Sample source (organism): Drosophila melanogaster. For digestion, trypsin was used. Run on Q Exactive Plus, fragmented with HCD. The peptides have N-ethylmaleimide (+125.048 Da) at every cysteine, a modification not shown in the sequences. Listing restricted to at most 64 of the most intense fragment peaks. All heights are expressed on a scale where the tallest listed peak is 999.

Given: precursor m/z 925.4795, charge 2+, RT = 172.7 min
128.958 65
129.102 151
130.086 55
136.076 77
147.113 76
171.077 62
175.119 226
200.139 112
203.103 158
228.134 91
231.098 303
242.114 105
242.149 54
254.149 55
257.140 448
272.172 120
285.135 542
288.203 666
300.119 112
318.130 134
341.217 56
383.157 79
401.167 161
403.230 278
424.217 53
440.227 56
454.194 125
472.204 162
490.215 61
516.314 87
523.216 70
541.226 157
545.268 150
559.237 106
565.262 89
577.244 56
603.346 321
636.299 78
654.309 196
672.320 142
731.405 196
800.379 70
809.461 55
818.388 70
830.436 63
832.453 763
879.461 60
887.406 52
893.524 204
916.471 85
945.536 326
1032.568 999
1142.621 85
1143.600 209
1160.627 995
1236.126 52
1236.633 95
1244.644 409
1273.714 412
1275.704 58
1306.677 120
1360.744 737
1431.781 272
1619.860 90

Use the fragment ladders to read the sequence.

Precursor: m/z 925.4795; charge: 2+; neutral mass: 1848.944 Da.

y ladder from the C-terminus, baseline water + proton = 19.018:
y1 175.119: +156.101 = R
y2 288.203: +113.084 = L/I
y3 403.230: +115.027 = D
y4 516.314: +113.084 = L/I
y5 603.346: +87.032 = S
y6 731.405: +128.059 = Q
y7 832.453: +101.048 = T
y8 945.536: +113.083 = L/I
y9 1032.568: +87.032 = S
y10 1160.627: +128.059 = Q
y11 1273.714: +113.087 = L/I
y12 1360.744: +87.030 = S
y13 1431.781: +71.037 = A
y15 1619.860: +188.079 = possibly G + M, or S + T
Going from the last y ion to the whole peptide (MH+): 230.09 = possibly E + T, or M + V

Stepping through the b ions from the N-terminus, beginning from a proton (1.007):
b2 231.098: +230.091 = possibly E + T, or M + V
b3 318.130: +87.032 = S
b5 490.215: +172.085 = possibly A + T
b6 577.244: +87.029 = S
b8 818.388: +241.144 = possibly L/I + Q

Across the two ladders, b 318.130 to the complement of y 1431.781: 101.05 = T

So far the sequence reads [gap 230.091]STASLQSLTQSLDLR, with masses in place of the unread parts. Read L as L or I.

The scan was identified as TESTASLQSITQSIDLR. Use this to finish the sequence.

230.091: TE, 230.090 by calculation
Its calculated mass is 1848.943 Da, and the precursor gives 1848.944.

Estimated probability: 99%
Interpreted peaks:
175.119	y(1)
288.203	y(2)
403.230	y(3)
516.314	y(4)
603.346	y(5)
731.405	y(6)
832.453	y(7)
945.536	y(8)
1032.568	y(9)
1160.627	y(10)
1273.714	y(11)
1360.744	y(12)
1431.781	y(13)
1619.860	y(15)
231.098	b(2)
318.130	b(3)
490.215	b(5)
577.244	b(6)
818.388	b(8)
1142.621	y(10)-H2O
1143.600	y(10)-NH3
300.119	b(3)-H2O
401.167	b(4)-H2O
472.204	b(5)-H2O
559.237	b(6)-H2O
672.320	b(7)-H2O
800.379	b(8)-H2O
887.406	b(9)-H2O
203.103	a(2)
916.471	precursor-H2O 2+
242.149	int(LQ)